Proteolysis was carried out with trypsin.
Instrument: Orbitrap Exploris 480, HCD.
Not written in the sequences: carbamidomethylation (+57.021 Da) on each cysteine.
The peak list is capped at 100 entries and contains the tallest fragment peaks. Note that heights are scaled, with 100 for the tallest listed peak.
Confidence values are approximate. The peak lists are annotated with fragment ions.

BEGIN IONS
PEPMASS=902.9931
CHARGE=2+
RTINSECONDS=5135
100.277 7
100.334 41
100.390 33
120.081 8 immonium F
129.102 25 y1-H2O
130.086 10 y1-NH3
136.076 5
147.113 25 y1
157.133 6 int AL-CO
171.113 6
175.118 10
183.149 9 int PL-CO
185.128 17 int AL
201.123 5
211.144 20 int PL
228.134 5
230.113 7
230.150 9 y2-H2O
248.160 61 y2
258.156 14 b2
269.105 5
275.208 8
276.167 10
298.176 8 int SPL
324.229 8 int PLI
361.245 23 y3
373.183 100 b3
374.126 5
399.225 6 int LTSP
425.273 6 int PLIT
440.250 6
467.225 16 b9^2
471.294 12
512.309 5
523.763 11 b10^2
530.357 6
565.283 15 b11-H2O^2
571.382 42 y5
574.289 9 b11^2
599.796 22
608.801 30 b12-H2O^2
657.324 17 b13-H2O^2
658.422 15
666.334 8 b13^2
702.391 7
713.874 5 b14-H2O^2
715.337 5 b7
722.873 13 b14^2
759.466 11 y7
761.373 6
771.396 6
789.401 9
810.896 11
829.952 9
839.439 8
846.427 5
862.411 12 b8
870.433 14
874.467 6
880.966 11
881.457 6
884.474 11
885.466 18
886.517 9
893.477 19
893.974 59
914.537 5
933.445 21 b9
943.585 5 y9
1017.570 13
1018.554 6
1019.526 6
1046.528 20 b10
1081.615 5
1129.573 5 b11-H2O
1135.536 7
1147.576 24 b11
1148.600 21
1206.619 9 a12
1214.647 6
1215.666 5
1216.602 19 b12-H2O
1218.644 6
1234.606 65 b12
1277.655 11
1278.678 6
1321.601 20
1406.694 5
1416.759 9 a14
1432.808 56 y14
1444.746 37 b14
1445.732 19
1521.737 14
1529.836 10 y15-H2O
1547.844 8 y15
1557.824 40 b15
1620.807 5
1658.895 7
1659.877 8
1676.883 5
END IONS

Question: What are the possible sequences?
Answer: RTN(+0.98)GGEVFALTSPLITK
Reliability: 99%

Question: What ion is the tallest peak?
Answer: The peak at m/z 373.183 is the ion b3, which here means the first 3 residues (RTN), charge 1+.

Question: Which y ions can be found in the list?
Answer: y1, y2, y3, y5, y7, y9, y14 and y15.

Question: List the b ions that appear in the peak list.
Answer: b2, b3, b7, b8, b9, b10, b11, b12, b13, b14 and b15.

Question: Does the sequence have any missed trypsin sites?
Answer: 1 altogether: after R1.